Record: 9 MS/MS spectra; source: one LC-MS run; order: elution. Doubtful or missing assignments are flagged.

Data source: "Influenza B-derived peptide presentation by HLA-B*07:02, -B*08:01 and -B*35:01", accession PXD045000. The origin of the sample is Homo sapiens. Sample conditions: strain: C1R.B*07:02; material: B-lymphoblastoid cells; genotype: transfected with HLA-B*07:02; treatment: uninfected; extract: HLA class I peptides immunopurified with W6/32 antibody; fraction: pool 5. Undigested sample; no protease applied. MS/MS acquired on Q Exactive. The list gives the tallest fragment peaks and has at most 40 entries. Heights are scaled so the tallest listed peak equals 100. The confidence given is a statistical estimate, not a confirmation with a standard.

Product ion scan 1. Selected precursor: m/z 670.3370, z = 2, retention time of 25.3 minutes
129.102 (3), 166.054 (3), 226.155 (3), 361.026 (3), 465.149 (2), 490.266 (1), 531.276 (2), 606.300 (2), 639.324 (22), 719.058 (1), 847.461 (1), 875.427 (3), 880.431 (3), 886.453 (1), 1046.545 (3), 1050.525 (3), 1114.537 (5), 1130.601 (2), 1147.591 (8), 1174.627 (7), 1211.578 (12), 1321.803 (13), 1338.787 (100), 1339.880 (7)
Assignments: 166.054 = y1 +M[+15.9949], 880.431 = y7, 1114.537 = y9 +SF, 1211.578 = y10 +P, 606.300 = y10^2, 226.155 = b2 +KP, 531.276 = b9^2, 1174.627 = b10 +L, 1050.525 = y9-64
Best hit: KPSFTRENTLM[+15.9949], 99%

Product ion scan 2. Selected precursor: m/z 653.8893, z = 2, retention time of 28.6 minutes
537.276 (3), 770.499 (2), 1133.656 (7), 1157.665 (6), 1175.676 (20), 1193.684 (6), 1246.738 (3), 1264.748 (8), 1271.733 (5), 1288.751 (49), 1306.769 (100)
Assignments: 770.499 = y6, 537.276 = b5, 1175.676 = b10, 1157.665 = b10-18, 1306.769 = precursor
Best hit: APRPDRLVNRL, 60% or something unlisted, 40%

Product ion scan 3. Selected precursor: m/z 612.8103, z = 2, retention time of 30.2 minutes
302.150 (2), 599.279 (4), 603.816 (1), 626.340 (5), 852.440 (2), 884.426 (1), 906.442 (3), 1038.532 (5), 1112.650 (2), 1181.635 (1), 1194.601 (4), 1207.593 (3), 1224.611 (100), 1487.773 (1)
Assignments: 302.150 = y2 +PW, 626.340 = y5 +PRA, 884.426 = y7 +EE, 599.279 = b5, 852.440 = b7 +PR, 906.442 = b8-17, 1224.611 = precursor
Best hit: SPREEPRAPW, 90%

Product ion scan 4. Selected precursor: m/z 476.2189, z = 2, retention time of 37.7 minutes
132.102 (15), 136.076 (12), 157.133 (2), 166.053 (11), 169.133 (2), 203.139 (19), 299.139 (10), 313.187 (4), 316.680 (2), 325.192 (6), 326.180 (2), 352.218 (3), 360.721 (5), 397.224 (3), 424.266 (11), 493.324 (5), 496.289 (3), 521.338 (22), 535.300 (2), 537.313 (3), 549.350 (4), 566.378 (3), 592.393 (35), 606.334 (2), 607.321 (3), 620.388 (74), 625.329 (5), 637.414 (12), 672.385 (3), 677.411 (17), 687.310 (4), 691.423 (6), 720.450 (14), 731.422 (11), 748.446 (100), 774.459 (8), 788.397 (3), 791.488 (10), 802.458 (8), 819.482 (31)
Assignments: 166.053 = y1 +M[+15.9949], 687.310 = b7
Best hit: SPMSVNAVM[+15.9949], 85% or SPM[+15.9949]SVNAVM, 5%
The fragments leave the site open.
Looks chimeric with: APRVPVQAL (2+, m/z 475.79): 132.102 = y1, 203.139 = y2, 424.266 = b4, 620.388 = b6, 748.446 = b7, 819.482 = b8

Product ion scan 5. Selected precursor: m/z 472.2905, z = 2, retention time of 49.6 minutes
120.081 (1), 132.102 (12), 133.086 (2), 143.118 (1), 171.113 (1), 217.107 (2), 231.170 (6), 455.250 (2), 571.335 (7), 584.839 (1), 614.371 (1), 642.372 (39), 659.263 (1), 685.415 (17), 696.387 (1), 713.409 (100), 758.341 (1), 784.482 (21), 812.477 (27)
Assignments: 132.102 = y1 +L, 231.170 = y2 +V, 571.335 = b5, 642.372 = b6 +A, 713.409 = b7 +A, 812.477 = b8 +V, 696.387 = b7-17, 685.415 = a7, 784.482 = a8, 143.118 = internal-AV-28, 171.113 = internal-AV, 120.081 = F immonium
Best hit: RPFAVAAVL, 99%

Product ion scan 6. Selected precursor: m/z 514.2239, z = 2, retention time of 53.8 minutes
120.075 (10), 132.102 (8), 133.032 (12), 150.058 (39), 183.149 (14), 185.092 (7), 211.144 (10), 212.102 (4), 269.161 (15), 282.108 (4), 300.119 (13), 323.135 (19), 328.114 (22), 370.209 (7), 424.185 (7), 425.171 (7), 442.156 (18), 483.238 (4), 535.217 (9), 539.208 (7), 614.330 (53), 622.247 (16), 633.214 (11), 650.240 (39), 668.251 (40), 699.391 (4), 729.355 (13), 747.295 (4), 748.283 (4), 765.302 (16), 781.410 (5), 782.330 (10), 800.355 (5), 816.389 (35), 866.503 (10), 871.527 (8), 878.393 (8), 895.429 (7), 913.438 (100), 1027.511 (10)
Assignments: 150.058 = y1 +M, 668.251 = b6, 765.302 = b7 +P, 878.393 = b8 +L, 323.135 = b3-18, 535.217 = b5-18, 650.240 = b6-18, 747.295 = b7-18, 748.283 = b7-17, 328.114 = internal-PDD, 424.185 = internal-PNPD, 442.156 = internal-NPDD, 539.208 = internal-PNPDD
Best hit: EPNPDDPLM, 90%
Looks chimeric with: LPSDPFTHL (2+, m/z 513.77): 132.102 = y1, 211.144 = b2, 269.161 = y2, 370.209 = y3, 614.330 = y5, 729.355 = y6, 816.389 = y7, 895.429 = b8, 913.438 = y8

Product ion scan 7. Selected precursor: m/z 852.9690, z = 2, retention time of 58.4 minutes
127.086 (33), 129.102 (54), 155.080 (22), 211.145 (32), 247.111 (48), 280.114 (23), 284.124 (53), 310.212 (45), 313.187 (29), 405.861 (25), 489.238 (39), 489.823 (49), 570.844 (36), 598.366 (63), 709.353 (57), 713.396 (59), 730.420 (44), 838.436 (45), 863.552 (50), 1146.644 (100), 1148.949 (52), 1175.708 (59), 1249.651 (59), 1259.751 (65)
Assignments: 247.111 = y2 +MP, 155.080 = b2 +GP, 284.124 = b3 +E, 709.353 = b7, 1146.644 = b11, 1259.751 = b12 +I, 127.086 = a2, 310.212 = internal-PLV, 313.187 = internal-IQA
Best hit: GPEPSQLKPLVIQAMP, 90%

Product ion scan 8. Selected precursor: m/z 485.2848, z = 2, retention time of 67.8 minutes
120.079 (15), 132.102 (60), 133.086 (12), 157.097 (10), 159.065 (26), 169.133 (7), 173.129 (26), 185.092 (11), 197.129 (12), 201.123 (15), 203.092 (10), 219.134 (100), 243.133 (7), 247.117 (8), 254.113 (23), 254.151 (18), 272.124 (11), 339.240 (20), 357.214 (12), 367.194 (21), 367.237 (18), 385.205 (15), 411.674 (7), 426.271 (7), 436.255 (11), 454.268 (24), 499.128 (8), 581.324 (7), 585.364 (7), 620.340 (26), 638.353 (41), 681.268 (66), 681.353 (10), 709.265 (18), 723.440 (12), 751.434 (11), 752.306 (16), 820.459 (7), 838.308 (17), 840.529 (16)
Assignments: 132.102 = y1 +L, 219.134 = y2 +S, 585.364 = y6, 185.092 = b2 +SP, 272.124 = b3 +S, 385.205 = b4 +I, 581.324 = b6 +PV, 638.353 = b7 +G, 751.434 = b8 +I, 201.123 = y2-18, 254.113 = b3-18, 367.194 = b4-18, 620.340 = b7-18, 820.459 = b9-18, 157.097 = a2, 357.214 = a4, 723.440 = a8, 169.133 = internal-PV-28, 197.129 = internal-PV, 254.151 = internal-PVG, 367.237 = internal-IPVG, 454.268 = internal-PVGIS
Best hit: SPSIPVGISL, 99%

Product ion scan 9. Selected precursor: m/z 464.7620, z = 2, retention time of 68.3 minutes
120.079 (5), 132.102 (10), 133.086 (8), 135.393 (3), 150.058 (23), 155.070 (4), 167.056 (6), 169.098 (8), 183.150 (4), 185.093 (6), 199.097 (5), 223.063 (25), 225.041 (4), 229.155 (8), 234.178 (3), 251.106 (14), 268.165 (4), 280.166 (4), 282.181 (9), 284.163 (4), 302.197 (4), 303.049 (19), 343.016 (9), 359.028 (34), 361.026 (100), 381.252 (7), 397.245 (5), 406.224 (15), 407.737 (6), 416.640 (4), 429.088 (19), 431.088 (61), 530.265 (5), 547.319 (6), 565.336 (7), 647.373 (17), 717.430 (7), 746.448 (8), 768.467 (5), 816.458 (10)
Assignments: 150.058 = y1 +M, 251.106 = y2 +T, 268.165 = b3 +VPA, 381.252 = b4 +L, 565.336 = b6 +PS, 530.265 = y5-18, 547.319 = b6-18
Best hit: VPALPSLTM, 90%